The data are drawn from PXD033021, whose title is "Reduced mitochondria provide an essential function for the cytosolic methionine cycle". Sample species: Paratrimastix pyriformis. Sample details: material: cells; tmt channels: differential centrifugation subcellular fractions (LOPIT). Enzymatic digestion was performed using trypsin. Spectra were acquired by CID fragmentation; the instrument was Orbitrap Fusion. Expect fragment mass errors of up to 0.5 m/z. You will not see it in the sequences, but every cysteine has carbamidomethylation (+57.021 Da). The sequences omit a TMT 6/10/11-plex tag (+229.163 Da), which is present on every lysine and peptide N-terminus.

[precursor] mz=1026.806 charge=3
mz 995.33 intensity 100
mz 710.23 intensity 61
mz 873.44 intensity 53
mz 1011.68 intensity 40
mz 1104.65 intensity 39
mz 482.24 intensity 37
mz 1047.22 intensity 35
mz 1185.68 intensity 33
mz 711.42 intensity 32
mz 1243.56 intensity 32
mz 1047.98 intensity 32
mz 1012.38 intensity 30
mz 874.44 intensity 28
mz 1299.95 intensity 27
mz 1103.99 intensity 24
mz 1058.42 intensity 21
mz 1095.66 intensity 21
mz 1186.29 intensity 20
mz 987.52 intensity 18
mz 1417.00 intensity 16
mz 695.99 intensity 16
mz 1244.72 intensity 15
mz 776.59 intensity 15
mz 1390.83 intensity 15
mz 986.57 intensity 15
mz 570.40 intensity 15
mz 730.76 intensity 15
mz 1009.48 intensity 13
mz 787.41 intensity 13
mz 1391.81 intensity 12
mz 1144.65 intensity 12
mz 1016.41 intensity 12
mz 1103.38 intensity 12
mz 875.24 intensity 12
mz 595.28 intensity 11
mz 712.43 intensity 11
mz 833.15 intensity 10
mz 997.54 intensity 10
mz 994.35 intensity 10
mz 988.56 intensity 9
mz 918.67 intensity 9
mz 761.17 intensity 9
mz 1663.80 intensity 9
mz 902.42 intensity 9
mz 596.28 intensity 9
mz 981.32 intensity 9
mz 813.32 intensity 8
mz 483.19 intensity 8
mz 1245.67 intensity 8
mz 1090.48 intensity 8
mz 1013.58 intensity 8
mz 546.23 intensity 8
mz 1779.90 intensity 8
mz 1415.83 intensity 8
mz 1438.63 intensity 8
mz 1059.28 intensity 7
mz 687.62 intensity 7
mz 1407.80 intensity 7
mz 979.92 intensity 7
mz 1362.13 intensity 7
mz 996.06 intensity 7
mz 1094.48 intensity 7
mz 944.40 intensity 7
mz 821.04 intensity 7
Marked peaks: y3 +CFR = 482.24, y4 +I = 595.28, y5 +D = 710.23, y6 +Y = 873.44, y7 +L = 986.57, y11 = 1415.83, y14^2 +M(ox)CI = 918.67, b3 +QLV = 570.40, b5 +EN = 813.32, b8 +SDE = 1144.65, b9 +V = 1243.56, b10 +M(ox) = 1390.83, b10^2 = 695.99, b12 +CI = 1663.80, b15^2 +DNE = 1011.68, b16^2 +A = 1047.22, b17^2 +L = 1103.99, b7-H2O = 997.54, b17-H2O^2 = 1094.48, a7 = 987.52, y3 iso1 = 483.19, y5 iso1 = 711.42, y6 iso1 = 874.44, b9 iso1 = 1244.72, b10 iso1 = 1391.81
Best hit: QLVENSDEVM(ox)CIDNEALYDICFR
Confidence: 99%
Mods: oxidation on M10
Theoretical neutral mass: 3077.3983 Da
Bonds covered: 12 of 22
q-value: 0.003
Neutral mass: 3077.396 Da
Cleavage: one end was not made by the enzyme
Residues the ladder does not order: Q1-V3, E4-N5, S6-E8, C11-I12, D13-E15, C21-R23